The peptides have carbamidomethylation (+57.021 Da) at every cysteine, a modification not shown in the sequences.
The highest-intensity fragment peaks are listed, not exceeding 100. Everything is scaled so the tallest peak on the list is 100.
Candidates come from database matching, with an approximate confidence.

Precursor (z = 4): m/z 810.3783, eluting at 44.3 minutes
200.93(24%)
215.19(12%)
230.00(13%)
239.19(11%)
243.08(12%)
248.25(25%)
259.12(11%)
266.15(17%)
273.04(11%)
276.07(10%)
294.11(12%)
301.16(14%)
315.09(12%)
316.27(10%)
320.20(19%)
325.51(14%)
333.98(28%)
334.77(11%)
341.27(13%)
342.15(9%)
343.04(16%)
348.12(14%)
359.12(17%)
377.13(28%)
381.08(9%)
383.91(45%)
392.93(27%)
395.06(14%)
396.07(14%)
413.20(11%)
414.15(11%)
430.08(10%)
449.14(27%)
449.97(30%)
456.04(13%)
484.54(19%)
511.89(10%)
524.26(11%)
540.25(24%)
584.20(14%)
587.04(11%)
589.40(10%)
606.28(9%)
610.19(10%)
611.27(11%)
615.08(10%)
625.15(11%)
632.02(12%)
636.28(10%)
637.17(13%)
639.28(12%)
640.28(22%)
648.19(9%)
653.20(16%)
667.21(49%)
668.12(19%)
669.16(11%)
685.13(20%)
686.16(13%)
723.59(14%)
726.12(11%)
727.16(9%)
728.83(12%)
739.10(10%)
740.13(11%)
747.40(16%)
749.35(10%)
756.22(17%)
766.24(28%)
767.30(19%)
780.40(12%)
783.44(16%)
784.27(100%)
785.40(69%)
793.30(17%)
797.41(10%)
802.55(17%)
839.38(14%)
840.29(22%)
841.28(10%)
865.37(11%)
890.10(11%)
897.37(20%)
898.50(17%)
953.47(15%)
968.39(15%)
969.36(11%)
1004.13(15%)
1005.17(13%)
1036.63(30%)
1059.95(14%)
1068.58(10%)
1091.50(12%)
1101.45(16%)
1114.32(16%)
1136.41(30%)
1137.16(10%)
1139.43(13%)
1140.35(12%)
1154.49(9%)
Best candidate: HQFNGTVLAAEGGDILYHHSFGYAEM[Oxidation]TEK, probability 99%
Elemental formula: C144H208N38O46S | Matched intensity: 23% | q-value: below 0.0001 | From protein: Penicillin-binding protein 4* (pbpE, P32959) | Observed mass: 3237.484 Da | Order taken from the database: H1-Q2, N4-G5, A10-A24, E28-K29
Assignments:
- 266.15: b_2
- 276.07: y_2
- 377.13: y_3
- 395.06: b_3-H2O
- 413.20: b_3
- 524.26: y_4
- 584.20: b_5
- 653.20: y_5
- 667.21: b_6-H2O
- 668.12: b_6-H2O M+1
- 685.13: b_6
- 784.27: b_7
- 897.37: b_8
- 968.39: b_9
- 969.36: b_9 M+1
- 1136.41: y_20 2+

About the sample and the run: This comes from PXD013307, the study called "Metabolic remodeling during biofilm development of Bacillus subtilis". The sample analysed here came from Bacillus subtilis subsp. subtilis NCIB 3610 = ATCC 6051 = DSM 10. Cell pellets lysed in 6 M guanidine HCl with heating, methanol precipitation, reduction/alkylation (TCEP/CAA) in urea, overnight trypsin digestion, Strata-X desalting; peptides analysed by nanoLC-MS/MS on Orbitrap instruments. Conditions of this sample: strain: NCIB 3610; material: pellicle biofilm cells; time: 32 h. The proteins underwent trypsin digestion. Ions fragmented via HCD. Fragments were measured at unit resolution, so match them within 0.5 m/z.